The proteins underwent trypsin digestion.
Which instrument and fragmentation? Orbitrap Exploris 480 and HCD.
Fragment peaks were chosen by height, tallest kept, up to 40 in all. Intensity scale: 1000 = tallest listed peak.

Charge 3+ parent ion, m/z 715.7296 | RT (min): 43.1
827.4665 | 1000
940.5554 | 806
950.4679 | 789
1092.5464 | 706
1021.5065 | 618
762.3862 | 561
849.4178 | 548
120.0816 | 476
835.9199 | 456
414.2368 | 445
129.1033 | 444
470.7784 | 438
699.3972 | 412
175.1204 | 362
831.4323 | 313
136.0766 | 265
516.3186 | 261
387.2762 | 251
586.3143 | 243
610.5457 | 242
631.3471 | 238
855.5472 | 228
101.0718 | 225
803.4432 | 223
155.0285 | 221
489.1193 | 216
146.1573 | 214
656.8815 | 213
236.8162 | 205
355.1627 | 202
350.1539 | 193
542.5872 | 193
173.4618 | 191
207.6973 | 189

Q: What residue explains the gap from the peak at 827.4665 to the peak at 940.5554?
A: The observed gap, 113.0889, agrees with the residue mass of leucine or isoleucine (L/I), 113.0841.

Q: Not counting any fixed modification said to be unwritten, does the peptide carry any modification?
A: No modification to report.

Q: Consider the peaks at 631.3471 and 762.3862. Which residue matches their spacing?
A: The residue matching the gap of 131.0391 is methionine (M), residue mass 131.0405.

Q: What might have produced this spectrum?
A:
  KIDATGLQLLAATSMDELVR	secure

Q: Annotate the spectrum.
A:
827.4665 b8
940.5554 b9
950.4679 y8
1092.5464 y10
1021.5065 y9
762.3862 y6
849.4178 y7
414.2368 b8^2
470.7784 b9^2
175.1204 y1
516.3186 y4
387.2762 y3
631.3471 y5
101.0718 Imm-Q

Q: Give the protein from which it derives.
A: ATPase (C3Y92_05965, A0A4P6HI36, Solidesulfovibrio carbinolicus), residues 811 to 830.

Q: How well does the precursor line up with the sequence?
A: The mass error is +7.4 ppm, as the calculated m/z is 715.7243.

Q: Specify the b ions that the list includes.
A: b8 and b9.

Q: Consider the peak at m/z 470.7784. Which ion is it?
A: The ion b9^2 gives the peak at m/z 470.7784; it corresponds to the first 9 residues (KIDATGLQL), charge 2+.